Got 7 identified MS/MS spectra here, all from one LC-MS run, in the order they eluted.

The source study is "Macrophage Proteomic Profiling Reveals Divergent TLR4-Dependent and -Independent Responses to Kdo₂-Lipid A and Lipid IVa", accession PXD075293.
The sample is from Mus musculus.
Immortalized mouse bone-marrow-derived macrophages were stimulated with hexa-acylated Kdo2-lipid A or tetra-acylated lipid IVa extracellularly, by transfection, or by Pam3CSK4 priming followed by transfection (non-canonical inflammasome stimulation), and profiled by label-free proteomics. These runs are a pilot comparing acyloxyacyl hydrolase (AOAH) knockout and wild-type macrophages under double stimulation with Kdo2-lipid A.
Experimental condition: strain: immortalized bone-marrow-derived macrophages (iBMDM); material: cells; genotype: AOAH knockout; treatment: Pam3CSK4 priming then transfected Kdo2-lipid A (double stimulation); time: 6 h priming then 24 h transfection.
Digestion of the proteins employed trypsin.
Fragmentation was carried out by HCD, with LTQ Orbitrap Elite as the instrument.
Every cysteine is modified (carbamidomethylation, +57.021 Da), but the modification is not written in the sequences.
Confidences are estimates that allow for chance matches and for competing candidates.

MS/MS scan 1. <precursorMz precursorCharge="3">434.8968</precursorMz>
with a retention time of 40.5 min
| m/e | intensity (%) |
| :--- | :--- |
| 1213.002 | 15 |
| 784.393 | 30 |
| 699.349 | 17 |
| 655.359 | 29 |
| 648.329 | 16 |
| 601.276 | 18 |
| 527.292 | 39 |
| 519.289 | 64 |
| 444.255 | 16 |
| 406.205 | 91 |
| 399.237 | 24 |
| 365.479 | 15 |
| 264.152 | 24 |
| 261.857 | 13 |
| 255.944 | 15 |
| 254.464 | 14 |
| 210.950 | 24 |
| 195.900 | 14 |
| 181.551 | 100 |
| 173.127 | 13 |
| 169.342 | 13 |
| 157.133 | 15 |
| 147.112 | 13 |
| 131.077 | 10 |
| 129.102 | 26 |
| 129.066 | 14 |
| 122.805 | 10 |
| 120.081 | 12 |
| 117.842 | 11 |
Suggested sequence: REIQQELSSGR
Assignment confidence: 0.99
Precursor error: -0.2 ppm | Intensity explained: 44% | Bonds covered: 5 of 10 | Measured neutral mass: 1301.669 Da | Residues the ladder does not order: R1-I3, S8-R11
Labelled peaks:
y4+ 406.205
y5+ 519.289
y6+ 648.329
b3+ 399.237
b4+ 527.292
b4++ 264.152
b5+ 655.359
b6+ 784.393

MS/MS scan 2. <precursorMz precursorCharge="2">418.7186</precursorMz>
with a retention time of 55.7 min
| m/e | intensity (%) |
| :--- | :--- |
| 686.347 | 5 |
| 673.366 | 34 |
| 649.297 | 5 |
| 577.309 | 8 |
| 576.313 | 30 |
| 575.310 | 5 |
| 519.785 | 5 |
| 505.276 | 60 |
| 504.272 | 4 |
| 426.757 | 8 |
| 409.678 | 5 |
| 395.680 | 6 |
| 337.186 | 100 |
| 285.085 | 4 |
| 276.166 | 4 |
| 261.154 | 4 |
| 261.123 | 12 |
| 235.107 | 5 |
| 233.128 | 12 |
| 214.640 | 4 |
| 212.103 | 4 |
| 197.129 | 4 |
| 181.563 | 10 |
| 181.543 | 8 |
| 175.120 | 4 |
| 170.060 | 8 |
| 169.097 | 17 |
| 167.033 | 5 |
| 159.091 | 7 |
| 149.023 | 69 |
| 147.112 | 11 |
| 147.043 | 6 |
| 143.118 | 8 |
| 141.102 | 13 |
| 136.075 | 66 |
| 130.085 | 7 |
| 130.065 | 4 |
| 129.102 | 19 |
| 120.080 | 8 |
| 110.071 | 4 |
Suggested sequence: YPAPNFK
Assignment confidence: 0.95
Precursor error: -0.2 ppm | Intensity explained: 65% | Bonds covered: 4 of 6 | Measured neutral mass: 835.423 Da | Residues the ladder does not order: P4-F6
Labelled peaks:
y1+ 147.112
y4+ 505.276
y5+ 576.313
y6+ 673.366
y6++ 337.186
b2+ 261.123
y1-H2O+ 129.102
y1-NH3+ 130.085
a2+ 233.128
PA-CO internal 141.102
PA internal 169.097
PN internal 212.103
imm(F) 120.080
imm(Y) 136.075

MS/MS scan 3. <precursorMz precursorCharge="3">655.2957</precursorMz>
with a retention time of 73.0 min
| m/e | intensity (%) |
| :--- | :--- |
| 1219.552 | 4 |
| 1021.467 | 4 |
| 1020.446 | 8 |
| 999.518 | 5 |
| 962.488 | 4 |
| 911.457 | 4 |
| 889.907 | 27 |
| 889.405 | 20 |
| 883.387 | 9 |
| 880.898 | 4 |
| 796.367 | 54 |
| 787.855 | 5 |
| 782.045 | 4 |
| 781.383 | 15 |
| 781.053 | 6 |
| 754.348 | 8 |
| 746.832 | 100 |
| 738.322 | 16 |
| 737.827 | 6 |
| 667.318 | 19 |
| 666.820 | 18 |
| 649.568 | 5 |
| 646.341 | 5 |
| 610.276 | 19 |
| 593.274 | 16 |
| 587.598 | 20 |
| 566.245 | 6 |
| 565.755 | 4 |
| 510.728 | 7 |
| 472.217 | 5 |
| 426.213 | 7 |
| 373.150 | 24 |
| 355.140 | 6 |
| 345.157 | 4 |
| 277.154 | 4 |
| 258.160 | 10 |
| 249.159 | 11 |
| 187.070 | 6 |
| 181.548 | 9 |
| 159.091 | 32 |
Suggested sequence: ADWVCLAQHESNYNTR
Assignment confidence: 0.99
Precursor error: +0.5 ppm | Intensity explained: 81% | Bonds covered: 9 of 15 | Measured neutral mass: 1962.865 Da | Residues the ladder does not order: A1-D2, A7-Q8, N12-R16
Labelled peaks:
y5+ 667.318
y6+ 754.348
y7+ 883.387
y8+ 1020.446
y8++ 510.728
y10+ 1219.552
y10++ 610.276
y11++ 666.820
y12++ 746.832
y13++ 796.367
y14++ 889.405
y14+++ 593.274
b2+ 187.070
b3+ 373.150
b4+ 472.217
y2-H2O+ 258.160
y9-H2O++ 565.755
y9-NH3++ 566.245
y12-H2O++ 737.827
y12-NH3++ 738.322
y13-NH3++ 787.855
y14-NH3++ 880.898
b3-H2O+ 355.140
a3+ 345.157
imm(W) 159.091
y14++ iso1 889.907

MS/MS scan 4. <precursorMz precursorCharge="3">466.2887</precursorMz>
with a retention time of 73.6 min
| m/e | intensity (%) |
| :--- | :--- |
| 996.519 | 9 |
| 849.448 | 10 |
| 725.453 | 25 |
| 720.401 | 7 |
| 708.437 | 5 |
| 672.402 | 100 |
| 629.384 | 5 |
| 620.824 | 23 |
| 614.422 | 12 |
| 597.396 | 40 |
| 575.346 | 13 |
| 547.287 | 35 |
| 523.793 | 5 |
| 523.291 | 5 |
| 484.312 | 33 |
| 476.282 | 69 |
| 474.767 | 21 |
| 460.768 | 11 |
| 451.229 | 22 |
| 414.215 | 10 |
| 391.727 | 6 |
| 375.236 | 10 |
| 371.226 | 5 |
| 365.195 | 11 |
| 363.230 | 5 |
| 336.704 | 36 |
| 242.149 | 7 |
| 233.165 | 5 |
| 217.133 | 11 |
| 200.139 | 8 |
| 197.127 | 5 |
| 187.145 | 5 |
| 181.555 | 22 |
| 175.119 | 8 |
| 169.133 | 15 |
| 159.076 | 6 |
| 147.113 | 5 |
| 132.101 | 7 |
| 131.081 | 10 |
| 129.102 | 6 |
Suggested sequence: KELLLQPVTISR
Assignment confidence: 0.99
Precursor error: -0.5 ppm | Intensity explained: 58% | Bonds covered: 8 of 11 | Measured neutral mass: 1395.844 Da | Residues the ladder does not order: K1-L3, I10-S11
Labelled peaks:
y1+ 175.119
y3+ 375.236
y4+ 476.282
y5+ 575.346
y6+ 672.402
y6++ 336.704
b3+ 371.226
b4+ 484.312
b5+ 597.396
b6+ 725.453
b6++ 363.230
y7-H2O++ 391.727
PV-CO internal 169.133
PV internal 197.127
LQ internal 242.149

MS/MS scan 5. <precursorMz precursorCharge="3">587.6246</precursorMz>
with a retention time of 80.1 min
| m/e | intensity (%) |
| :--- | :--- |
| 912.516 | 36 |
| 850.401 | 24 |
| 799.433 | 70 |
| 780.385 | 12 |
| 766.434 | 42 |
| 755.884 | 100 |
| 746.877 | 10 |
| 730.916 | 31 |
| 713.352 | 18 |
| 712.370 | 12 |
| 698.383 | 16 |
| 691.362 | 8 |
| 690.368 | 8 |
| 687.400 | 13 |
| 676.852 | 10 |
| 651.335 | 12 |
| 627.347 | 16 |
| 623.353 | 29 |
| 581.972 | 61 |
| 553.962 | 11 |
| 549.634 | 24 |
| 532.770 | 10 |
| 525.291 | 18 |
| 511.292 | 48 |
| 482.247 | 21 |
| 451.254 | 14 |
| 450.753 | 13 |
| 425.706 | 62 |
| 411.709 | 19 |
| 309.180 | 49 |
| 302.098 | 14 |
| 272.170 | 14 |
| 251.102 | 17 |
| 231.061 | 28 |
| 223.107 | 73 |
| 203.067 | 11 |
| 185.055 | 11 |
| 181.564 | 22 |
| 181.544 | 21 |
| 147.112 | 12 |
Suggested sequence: SYSATKETLEEVFEK
Assignment confidence: 0.90
Precursor error: +0.2 ppm | Intensity explained: 35% | Bonds covered: 6 of 14 | Measured neutral mass: 1759.852 Da | Residues the ladder does not order: S1-Y2, T5-L9, E11-E14
Labelled peaks:
y1+ 147.112
y5+ 651.335
y6+ 780.385
y11++ 676.852
y12++ 712.370
y13++ 755.884
b2+ 251.102
y13-H2O++ 746.877
b8-H2O+ 850.401
b8-H2O++ 425.706
b9-H2O++ 482.247
a2+ 223.107

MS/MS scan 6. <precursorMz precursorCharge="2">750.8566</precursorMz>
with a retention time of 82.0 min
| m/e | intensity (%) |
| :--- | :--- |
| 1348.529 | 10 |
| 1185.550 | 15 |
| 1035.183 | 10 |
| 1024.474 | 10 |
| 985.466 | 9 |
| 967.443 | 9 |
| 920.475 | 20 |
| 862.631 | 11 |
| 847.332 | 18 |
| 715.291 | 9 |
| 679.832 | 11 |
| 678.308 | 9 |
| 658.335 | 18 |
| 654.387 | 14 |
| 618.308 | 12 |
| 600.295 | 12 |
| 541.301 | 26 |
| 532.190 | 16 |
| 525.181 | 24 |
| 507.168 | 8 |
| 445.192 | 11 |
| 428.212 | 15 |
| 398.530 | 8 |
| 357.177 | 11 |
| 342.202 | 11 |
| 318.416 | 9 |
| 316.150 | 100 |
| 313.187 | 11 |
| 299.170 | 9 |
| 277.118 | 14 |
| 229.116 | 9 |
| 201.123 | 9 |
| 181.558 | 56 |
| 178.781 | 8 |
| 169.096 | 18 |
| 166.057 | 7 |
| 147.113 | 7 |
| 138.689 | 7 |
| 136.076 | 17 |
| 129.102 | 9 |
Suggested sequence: AQVEIITDGEEPAE
Assignment confidence: 0.90
Precursor error: -0.3 ppm | Intensity explained: 37% | Bonds covered: 6 of 13 | Measured neutral mass: 1499.699 Da | Residues the ladder does not order: A1-V3, T7-E10, P12-E14
Labelled peaks:
y3+ 316.150
y4+ 445.192
y8+ 847.332
b3+ 299.170
b4+ 428.212
b5+ 541.301
b6+ 654.387
b11+ 1185.550
VEI internal 342.202
QVE internal 357.177

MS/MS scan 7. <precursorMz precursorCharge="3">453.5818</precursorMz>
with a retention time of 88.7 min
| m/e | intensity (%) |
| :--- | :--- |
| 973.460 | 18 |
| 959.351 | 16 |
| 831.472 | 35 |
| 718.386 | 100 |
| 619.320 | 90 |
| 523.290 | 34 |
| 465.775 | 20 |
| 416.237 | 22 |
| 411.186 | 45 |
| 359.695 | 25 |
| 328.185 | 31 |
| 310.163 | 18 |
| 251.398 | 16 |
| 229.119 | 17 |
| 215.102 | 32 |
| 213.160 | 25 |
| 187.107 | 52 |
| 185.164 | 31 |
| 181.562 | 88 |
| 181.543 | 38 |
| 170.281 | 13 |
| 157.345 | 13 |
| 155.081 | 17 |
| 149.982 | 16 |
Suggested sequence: EALDVIVSTFHK
Assignment confidence: 0.90
Precursor error: -0.4 ppm | Intensity explained: 71% | Bonds covered: 5 of 11 | Measured neutral mass: 1357.724 Da | Residues the ladder does not order: E1-L3, S8-K12
Labelled peaks:
y5+ 619.320
y5++ 310.163
y6+ 718.386
y6++ 359.695
y7+ 831.472
y7++ 416.237
y8++ 465.775
y9++ 523.290
b4-H2O+ 411.186
VI-CO internal 185.164
VS internal 187.107
VI internal 213.160
DV internal 215.102
LD internal 229.119
LDV internal 328.185